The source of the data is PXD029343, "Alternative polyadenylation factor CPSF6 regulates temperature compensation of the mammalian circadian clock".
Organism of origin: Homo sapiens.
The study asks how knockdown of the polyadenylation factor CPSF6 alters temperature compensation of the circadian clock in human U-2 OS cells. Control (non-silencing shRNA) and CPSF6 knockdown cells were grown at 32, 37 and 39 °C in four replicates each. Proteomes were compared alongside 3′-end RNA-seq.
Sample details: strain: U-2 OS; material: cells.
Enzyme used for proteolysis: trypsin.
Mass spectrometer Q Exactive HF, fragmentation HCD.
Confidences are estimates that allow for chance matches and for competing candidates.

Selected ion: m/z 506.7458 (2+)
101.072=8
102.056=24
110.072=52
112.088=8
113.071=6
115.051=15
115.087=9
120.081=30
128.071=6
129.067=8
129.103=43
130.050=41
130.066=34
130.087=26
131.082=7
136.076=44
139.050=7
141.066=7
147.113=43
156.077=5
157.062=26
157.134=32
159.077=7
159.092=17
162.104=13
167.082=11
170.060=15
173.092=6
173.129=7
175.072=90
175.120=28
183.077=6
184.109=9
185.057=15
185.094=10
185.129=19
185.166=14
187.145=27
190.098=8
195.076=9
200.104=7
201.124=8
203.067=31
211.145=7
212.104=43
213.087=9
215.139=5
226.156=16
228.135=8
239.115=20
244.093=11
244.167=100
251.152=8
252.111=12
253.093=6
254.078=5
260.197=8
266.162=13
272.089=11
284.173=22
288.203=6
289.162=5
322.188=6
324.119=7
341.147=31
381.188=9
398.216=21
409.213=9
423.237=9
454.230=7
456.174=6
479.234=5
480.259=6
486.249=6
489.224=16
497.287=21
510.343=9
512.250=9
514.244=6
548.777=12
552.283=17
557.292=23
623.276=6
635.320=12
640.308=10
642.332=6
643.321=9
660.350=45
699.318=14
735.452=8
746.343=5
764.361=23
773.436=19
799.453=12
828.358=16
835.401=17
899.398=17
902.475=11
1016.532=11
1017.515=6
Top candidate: LAEM[+15.9949]ETFR
Confidence: very likely
Modifications: oxidation on M4
Chemical formula: C43H69N11O15S
Theoretical neutral mass: 1011.4695 Da
Error: +7.4 ppm
Matched intensity: 17%
Bond coverage: 7 of 7
Species: Homo sapiens
Peak identities: 102.06 immonium E | 112.09 immonium R-NH3 | 120.08 immonium F | 157.13 a2 | 175.12 y1 | 185.13 b2 | 322.19 y2 | 423.24 y3 | 552.28 y4 | 635.32 y5-CH4SO | 699.32 y5 | 764.36 y6-CH4SO | 828.36 y6 | 835.40 y7-CH4SO | 899.40 y7